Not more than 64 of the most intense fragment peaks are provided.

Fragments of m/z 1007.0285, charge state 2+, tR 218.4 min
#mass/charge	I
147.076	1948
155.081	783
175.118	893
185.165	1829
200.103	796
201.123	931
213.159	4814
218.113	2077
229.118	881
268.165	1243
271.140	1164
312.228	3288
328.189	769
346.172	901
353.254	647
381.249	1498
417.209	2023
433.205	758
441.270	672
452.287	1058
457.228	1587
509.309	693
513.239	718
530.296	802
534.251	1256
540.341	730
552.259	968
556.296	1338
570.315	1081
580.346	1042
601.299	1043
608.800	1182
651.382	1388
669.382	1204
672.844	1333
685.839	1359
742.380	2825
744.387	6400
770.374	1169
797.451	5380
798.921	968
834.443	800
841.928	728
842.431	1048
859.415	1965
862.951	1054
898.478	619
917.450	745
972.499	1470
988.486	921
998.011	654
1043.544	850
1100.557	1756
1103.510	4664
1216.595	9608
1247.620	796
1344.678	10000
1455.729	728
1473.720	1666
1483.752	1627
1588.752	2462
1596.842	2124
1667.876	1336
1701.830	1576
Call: RPSGDGTVFADIPGLIAGAAQ - confident, 99%
Theoretical neutral mass: 2012.0327 Da; Neutral mass: 2012.042 Da; Peptide ends: one end was not made by the enzyme; Residues whose order the peaks leave open: R1-D5, G6-V8, P13-G14
Labelled peaks: b12 = 1216.595, y9 = 797.451, b11 = 1103.510, b15^2 = 742.380, b16 = 1596.842, y2 = 218.113, y5 = 417.209, y1 = 147.076, b15 = 1483.752, internal IPGL = 381.249, b14^2 = 685.839, b17 = 1667.876, internal IPG = 268.165, b12^2 = 608.800, b8 = 770.374, y3-18 = 271.140, internal PGLIA = 452.287, b18^2 = 862.951, b11^2 = 552.259, b16^2 = 798.921, internal TV = 201.123, b10 = 988.486, y4 = 346.172, internal DI = 229.118, y6 = 530.296, b17^2 = 834.443, y2-18 = 200.103, internal PG = 155.081, internal VFAD = 433.205, b9 = 917.450, b5 = 513.239, internal PGLIAG = 509.309, p-18^2 = 998.011, b19^2 = 898.478

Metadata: The sample: organism: Synechococcus; treatment: cyanophage infection. Proteins were digested with trypsin. Measured on Q Exactive (HCD).